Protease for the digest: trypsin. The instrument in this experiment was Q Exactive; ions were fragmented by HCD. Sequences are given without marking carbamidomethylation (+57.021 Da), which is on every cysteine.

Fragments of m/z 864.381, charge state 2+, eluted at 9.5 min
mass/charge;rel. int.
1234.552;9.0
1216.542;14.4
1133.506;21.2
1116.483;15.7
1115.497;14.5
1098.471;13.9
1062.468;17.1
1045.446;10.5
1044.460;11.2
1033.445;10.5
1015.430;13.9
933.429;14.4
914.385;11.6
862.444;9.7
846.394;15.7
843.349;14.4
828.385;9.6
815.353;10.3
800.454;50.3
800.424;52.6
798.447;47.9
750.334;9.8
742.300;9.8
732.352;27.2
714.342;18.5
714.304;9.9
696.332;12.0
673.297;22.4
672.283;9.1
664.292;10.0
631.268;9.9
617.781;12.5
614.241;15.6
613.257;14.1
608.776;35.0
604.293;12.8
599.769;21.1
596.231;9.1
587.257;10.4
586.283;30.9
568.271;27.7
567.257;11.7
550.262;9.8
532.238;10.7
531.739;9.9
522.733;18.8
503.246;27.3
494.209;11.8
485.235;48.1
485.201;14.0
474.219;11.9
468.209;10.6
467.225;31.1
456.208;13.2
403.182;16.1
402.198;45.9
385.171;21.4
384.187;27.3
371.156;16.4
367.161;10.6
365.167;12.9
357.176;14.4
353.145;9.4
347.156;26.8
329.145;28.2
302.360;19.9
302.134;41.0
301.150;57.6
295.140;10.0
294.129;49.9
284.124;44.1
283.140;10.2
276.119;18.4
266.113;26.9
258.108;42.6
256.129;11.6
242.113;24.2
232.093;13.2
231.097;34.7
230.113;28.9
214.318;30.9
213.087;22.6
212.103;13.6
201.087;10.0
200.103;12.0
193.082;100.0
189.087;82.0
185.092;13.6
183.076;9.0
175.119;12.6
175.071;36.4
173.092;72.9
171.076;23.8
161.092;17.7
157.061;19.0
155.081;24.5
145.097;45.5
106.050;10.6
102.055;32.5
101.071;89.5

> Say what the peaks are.
immonium Q 101.071
immonium E 102.055
y1 106.050
a2 145.097
b2-H2O 155.081
TS-CO internal 161.092
TS-H2O internal 171.076
b2 173.092
y2-H2O 175.071
EA-H2O internal 183.076
TS internal 189.087
y2 193.082
AQ internal 200.103
EA internal 201.087
QT-H2O internal 212.103
TE-H2O internal 213.087
QT internal 230.113
TE internal 231.097
y3-H2O 276.119
b3-H2O 283.140
b3-NH3 284.124
y3 294.129
b3 301.150
EAT internal 302.134
y4-H2O 347.156
y4 365.167
b4-H2O 384.187
b4-NH3 385.171
b4 402.198
TEAT internal 403.182
b5-H2O 485.235
y5 494.209
b5 503.246
b6-H2O 586.283
b6 604.293
b7-H2O 714.342
b7 732.352
b8-H2O 828.385
b8 846.394
b9 933.429
b10-H2O 1044.460
b10-NH3 1045.446
b10 1062.468
b11-H2O 1115.497
b11-NH3 1116.483
b11 1133.506
b12-H2O 1216.542
b12 1234.552

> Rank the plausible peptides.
{"TAQTTTQNSEATEATSS": "99%"}

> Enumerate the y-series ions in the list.
y1, y2, y3, y4 and y5.

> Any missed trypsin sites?
No missed cleavages.